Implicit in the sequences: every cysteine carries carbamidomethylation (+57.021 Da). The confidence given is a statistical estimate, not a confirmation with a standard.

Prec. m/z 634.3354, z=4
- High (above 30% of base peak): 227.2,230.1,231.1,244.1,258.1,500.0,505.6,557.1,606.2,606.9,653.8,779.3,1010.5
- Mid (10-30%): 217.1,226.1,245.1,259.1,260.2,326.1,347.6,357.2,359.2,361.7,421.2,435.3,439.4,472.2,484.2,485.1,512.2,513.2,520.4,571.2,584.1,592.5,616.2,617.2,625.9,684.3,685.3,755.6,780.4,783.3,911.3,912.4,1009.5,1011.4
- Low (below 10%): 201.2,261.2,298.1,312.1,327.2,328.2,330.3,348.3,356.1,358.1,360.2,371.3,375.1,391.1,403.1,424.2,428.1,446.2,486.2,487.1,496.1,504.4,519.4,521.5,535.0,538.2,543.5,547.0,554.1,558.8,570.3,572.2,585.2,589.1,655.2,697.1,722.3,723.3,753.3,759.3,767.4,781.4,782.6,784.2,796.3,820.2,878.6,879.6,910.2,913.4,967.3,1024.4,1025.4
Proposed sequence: RAFHPIFENVPFNSVN(+0.98)SFAVLK
Reliability: favoured, 65%
Other candidates: RAFHPIFEN(+0.98)VPFNSVNSFAVLK, outside chance, 20%
Source protein: Uncharacterized protein YfmG (yfmG, O34722) | Protein positions: 411-432 | Precursor neutral mass: 2533.312 Da
Identified fragments (top candidate):
357.2: b3-H2O
359.2: y3
360.2: y3 M+1
361.7: b6^2+
375.1: b3
435.3: b7^2+
484.2: a4
500.0: b8^2+
512.2: b4
513.2: b4 M+1
557.1: b9^2+
606.2: b10^2+
722.3: b6
779.3: y7
780.4: y7 M+1
878.6: b15^2+ or y8

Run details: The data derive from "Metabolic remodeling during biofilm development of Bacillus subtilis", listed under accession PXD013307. Species sampled: Bacillus subtilis subsp. subtilis NCIB 3610 = ATCC 6051 = DSM 10. Recorded for this sample: strain: NCIB 3610; material: pellicle biofilm cells; time: 32 h. Protease: trypsin. Fragment ions were generated by HCD. Fragments were measured at unit resolution, so match them within 0.5 m/z.